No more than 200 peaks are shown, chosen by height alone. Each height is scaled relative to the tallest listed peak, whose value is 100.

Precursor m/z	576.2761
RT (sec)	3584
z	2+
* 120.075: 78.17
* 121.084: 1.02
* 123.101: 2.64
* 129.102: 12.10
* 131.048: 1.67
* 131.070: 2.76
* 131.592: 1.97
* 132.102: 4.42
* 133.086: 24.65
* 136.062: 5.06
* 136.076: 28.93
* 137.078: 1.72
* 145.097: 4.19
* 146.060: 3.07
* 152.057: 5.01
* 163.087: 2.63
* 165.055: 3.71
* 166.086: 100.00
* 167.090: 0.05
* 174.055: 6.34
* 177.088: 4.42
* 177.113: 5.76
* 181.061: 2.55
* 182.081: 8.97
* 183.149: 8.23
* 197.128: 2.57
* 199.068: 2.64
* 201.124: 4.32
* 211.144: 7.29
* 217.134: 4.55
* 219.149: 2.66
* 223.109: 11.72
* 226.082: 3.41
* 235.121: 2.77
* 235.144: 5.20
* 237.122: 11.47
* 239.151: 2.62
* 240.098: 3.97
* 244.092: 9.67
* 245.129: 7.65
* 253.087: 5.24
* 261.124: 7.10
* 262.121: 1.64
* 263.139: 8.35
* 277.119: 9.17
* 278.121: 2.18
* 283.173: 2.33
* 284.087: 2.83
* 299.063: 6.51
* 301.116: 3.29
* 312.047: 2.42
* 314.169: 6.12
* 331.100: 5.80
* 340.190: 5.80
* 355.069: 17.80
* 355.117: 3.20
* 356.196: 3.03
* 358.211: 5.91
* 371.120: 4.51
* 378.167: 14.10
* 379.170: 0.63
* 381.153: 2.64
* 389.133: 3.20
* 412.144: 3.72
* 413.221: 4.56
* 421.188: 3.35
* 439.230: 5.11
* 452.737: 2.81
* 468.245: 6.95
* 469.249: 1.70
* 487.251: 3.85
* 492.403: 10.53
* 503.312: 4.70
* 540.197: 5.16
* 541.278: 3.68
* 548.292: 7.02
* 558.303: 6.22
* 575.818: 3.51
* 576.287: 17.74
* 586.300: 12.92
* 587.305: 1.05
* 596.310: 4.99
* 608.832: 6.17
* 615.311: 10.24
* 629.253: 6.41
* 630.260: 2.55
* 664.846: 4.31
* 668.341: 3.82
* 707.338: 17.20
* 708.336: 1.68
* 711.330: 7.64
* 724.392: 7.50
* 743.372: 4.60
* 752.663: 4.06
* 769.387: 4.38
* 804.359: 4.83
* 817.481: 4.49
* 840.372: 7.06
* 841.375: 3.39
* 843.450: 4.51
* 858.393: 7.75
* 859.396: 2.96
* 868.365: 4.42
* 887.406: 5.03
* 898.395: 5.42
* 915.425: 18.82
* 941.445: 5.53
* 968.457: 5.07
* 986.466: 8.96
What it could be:
1. FPIEQQDGAF: 99%
Elemental formula: C53H74N12O17
Matched intensity: 29%
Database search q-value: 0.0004
Source protein: Non-receptor tyrosine-protein kinase TYK2 (TYK2, P29597)
Residues: 505-514
Precursor neutral mass: 1150.538 Da
Fragment assignments:
166.086,y1
167.090,y1 iso1
217.134,a2
237.122,y2
244.092,int DGA
245.129,b2
301.116,int QDG
358.211,b3
468.245,int PIEQ
469.249,int PIEQ iso1
487.251,b4
615.311,b5
711.330,int PIEQQD
743.372,b6
840.372,b7-H2O
841.375,b7-H2O iso1
858.393,b7
859.396,b7 iso1
898.395,b8-NH3
915.425,b8
968.457,b9-H2O
986.466,b9

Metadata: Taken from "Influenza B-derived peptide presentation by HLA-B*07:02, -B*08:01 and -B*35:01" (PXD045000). organism=Homo sapiens. Experimental condition: strain: C1R.B*35:01; material: B-lymphoblastoid cells; genotype: transfected with HLA-B*35:01; treatment: uninfected; extract: HLA class I peptides immunopurified with W6/32 antibody; fraction: pool 2. Enzyme field: none; sample not digested. Instrument | Q Exactive.